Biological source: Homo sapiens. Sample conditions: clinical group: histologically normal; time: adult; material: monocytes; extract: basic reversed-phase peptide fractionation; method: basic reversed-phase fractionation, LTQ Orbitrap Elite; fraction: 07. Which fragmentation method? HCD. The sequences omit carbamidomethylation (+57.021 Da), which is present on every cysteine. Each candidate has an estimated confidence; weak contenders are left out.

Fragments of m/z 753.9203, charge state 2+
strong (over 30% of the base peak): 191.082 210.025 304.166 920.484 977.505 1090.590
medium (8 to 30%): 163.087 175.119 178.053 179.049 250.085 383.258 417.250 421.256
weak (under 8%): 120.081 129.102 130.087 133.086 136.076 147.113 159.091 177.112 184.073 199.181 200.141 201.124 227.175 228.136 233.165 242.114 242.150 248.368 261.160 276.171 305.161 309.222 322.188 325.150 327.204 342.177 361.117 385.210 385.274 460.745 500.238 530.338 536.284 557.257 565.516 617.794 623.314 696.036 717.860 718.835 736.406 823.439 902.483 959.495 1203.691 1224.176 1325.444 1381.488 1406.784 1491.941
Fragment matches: 175.119 = y1 +R, 322.188 = y2 +F, 421.256 = y3 +V, 536.284 = y4 +D, 623.314 = y5 +S, 736.406 = y6 +I, 823.439 = y7 +S, 920.484 = y8 +P, 460.745 = y8^2, 977.505 = y9 +G, 1090.590 = y10 +L, 191.082 = b1 +[+43.0058]-F, 304.166 = b2 +L, 417.250 = b3 +L, 530.338 = b4 +L, 305.161 = y2-17, 902.483 = y8-18, 959.495 = y9-18, 163.087 = a1, 276.171 = a2, 199.181 = internal LL-28, 201.124 = internal SI, 227.175 = internal LL, 242.114 = internal GPS, 385.210 = internal PSIS, 500.238 = internal PSISD, 120.081 = immonium F
Plausible peptides: {"[+43.0058]-FLLLGPSISDVFR": "almost certain"}
Monoisotopic mass: 1505.8242 Da | Precursor mass error: +1.2 ppm | Explained intensity: 67%